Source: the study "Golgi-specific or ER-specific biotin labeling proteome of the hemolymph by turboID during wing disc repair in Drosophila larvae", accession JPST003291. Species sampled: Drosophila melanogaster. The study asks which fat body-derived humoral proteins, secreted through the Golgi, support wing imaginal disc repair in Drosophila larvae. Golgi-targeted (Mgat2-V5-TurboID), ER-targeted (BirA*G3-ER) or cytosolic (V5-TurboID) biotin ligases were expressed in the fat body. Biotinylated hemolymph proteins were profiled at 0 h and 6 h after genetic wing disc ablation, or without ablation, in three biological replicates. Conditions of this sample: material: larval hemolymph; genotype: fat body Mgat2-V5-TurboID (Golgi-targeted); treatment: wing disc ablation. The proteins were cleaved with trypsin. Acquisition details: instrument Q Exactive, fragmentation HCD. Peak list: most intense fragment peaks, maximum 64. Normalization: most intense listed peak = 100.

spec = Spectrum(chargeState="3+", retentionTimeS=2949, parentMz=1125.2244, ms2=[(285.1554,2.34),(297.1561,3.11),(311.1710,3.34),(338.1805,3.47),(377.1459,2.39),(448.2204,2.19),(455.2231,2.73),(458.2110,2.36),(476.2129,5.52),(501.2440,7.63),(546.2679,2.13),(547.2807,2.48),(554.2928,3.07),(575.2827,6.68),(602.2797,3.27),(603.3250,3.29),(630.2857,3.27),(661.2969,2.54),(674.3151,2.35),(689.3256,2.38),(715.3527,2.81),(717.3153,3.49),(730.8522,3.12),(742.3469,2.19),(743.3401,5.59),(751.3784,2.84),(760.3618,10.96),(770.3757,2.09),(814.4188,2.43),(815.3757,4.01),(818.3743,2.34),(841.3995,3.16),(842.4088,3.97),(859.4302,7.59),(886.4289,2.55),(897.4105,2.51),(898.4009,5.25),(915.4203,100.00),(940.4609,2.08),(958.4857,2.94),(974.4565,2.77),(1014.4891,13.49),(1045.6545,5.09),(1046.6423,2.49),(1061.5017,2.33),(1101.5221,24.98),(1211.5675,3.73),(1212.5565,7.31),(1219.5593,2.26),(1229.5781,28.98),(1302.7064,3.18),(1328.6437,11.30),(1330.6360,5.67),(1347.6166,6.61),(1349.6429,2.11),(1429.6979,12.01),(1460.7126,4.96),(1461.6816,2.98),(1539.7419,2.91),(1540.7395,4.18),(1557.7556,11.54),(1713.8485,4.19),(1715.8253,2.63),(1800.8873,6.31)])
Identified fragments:
338.18 y2 +YR
501.24 y3 +Y
630.29 y4 +E
717.32 y5 +S
818.37 y6 +T
915.42 y7 +P
458.21 y7^2
1014.49 y8 +V
1101.52 y9 +S
1229.58 y10 +Q
1328.64 y11 +V
1429.70 y12 +T
715.35 y12^2
1557.76 y13 +Q
1713.85 y15 +GV
1800.89 y16 +S
476.21 b5
575.28 b6 +V
689.33 b7 +N
760.36 b8 +A
859.43 b9 +V
974.46 b10 +D
1061.50 b11 +S
1219.56 b13 +SA
1347.62 b14 +Q
1460.71 b15 +L
897.41 y7-H2O
898.40 y7-NH3
1211.57 y10-H2O
1212.56 y10-NH3
1539.74 y13-H2O
1540.74 y13-NH3
770.38 y13-H2O^2
742.35 b8-H2O
743.34 b8-NH3
842.41 b9-NH3
448.22 a5
285.16 int. VNA
377.15 int. DFGG
Best candidate: VDFGGVNAVDSSAQLLSGVQTVQSVPTSEYYR (very high, 99%)
Elemental formula: C147H229N39O52; Intensity explained: 82%; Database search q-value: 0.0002; Source protein: Fondue, isoform B (fon, Q9VIX7); Organism: Drosophila melanogaster; Neutral mass: 3372.651 Da